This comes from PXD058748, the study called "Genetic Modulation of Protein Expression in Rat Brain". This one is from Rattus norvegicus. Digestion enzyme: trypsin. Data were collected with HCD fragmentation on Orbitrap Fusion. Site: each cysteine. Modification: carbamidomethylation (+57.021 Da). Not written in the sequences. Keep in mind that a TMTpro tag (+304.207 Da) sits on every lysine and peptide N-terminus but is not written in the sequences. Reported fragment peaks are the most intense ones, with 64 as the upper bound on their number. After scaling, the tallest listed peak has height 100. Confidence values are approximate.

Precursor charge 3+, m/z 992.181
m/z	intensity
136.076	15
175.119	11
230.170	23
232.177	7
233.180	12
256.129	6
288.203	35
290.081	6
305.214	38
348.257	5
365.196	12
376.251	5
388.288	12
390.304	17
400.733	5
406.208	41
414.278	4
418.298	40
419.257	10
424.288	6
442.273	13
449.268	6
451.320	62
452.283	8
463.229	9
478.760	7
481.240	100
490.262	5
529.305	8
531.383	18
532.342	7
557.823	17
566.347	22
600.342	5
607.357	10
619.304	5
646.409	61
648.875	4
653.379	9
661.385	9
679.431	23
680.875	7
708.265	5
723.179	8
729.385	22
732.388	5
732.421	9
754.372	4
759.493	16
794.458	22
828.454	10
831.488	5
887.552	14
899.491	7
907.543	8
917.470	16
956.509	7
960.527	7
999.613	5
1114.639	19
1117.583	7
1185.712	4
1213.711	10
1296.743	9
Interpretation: FKDDVM[Oxidation]PGTYCEIDLDK - near certain
Calculated mass: 2973.5285 Da
Explained intensity: 31%
Backbone bonds with an ion: 10 of 16
Measured neutral mass: 2973.521 Da
Explained peaks: 451.320 y_1; 566.347 y_2; 679.431 y_3; 794.458 y_4; 907.543 y_5; 452.283 b_1; 999.613 b_3; 1114.639 b_4; 557.823 b_4^2; 1213.711 b_5; 607.357 b_5^2; 680.875 b_6^2; 1296.743 b_6-CH4SO; 424.288 a_1; 1185.712 a_5; 256.129 int(PGT); 708.265 int(PGTYCE); 136.076 imm(Y); 305.214 intact tag